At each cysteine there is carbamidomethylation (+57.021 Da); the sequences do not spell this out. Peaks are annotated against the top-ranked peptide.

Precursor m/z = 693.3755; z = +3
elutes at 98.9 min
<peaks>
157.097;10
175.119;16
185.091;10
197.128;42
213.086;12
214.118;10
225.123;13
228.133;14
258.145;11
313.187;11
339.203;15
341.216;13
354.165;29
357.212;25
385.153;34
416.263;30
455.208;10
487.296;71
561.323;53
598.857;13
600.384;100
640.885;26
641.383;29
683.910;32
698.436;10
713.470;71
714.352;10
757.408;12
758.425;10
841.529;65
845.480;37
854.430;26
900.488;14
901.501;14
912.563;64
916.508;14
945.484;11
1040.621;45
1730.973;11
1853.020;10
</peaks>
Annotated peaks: y_1 +R at 175.119, y_3 +LQ at 416.263, y_4 +A at 487.296, y_5 +L at 600.384, y_6 +I at 713.470, y_7 +Q at 841.529, y_8 +A at 912.563, y_9 +Q at 1040.621, b_2 +[-17.0265]-QL at 225.123, b_3 +E at 354.165, b_4 +T at 455.208, a_2 at 197.128, internal NL at 228.133, internal LQA at 313.187
Peptide call: [-17.0265]-QLETQNNNLQAQILALQR 90%
Modified residues: cyclisation to pyroglutamate on the N-terminus
Calculated mass: 2077.0916 Da
Mass error: +6.3 ppm
Bonds covered: 11 of 17
Taxon: Homo sapiens
Observed mass: 2077.105 Da

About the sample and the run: Taxonomy: Homo sapiens. Experimental condition: strain: NB4; material: cells; medium: RPMI-1640; method: label-free nanoLC-MS/MS, Q Exactive, Top10 HCD. enzyme=trypsin. Precursors were fragmented using HCD.